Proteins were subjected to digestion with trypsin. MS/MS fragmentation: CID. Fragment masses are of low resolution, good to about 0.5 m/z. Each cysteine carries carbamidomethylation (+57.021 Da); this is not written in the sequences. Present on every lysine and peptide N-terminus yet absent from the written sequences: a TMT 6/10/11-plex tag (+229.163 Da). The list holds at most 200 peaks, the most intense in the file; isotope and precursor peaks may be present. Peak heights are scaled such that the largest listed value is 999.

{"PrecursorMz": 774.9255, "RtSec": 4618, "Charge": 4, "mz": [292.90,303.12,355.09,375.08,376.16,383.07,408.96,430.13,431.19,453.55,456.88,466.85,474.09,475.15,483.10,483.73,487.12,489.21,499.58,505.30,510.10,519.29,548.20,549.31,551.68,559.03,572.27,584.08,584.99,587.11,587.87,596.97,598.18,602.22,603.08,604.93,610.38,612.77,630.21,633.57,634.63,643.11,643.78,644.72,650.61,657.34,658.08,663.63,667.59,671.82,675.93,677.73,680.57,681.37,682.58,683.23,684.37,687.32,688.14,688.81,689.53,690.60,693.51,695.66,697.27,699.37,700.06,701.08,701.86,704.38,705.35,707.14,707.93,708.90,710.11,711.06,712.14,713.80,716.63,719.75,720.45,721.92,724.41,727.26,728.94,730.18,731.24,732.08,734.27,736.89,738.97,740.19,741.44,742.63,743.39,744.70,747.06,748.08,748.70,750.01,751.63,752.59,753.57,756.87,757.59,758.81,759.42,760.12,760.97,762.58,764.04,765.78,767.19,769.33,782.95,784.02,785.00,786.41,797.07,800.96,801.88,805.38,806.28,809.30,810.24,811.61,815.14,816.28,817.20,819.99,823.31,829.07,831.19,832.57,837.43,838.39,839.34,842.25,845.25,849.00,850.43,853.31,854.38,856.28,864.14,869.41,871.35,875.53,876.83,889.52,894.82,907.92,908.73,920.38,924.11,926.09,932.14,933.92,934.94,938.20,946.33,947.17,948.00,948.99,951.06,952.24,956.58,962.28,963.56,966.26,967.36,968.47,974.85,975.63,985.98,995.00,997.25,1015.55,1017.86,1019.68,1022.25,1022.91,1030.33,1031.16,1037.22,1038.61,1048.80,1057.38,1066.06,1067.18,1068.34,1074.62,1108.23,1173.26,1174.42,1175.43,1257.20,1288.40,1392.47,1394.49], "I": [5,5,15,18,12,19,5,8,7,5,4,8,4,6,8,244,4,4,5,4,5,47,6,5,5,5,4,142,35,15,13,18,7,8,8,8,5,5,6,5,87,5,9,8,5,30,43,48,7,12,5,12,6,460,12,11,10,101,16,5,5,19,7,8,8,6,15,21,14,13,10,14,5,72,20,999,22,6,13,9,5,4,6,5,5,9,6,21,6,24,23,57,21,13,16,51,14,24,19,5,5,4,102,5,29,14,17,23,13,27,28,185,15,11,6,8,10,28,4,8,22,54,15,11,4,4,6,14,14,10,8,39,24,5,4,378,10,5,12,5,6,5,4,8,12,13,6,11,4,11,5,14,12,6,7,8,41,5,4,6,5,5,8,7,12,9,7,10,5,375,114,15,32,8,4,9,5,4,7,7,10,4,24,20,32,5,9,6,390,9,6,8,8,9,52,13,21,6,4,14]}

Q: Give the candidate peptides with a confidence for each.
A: DLTHFGVVHGPSAQLLSAAPEGVPLAQR
Confidence: very strong

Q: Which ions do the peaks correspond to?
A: y14(2+) or b19(3+) 711.06 | b18-18(3+) 681.37 | b19(2+) 1066.06 | b14(2+) 838.39 | y9 966.26 | y9(2+) 483.73 | y5 584.08 | y9 isotope 967.36 | b18(3+) 687.32 | b16(3+) 634.63 | y7 740.19 | y10(2+) 519.29 | y5 isotope 584.99 | y10 1037.22 | b18(2+) 1030.33 | b12(2+) 738.97 | y16-18(2+) 801.88 | b23(2+) 1257.20

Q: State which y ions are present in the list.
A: y5, y7, y9 and y10.

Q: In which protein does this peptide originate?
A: WD repeat-containing protein 54 (Wdr54, Q9R0D8), residues 30 to 57.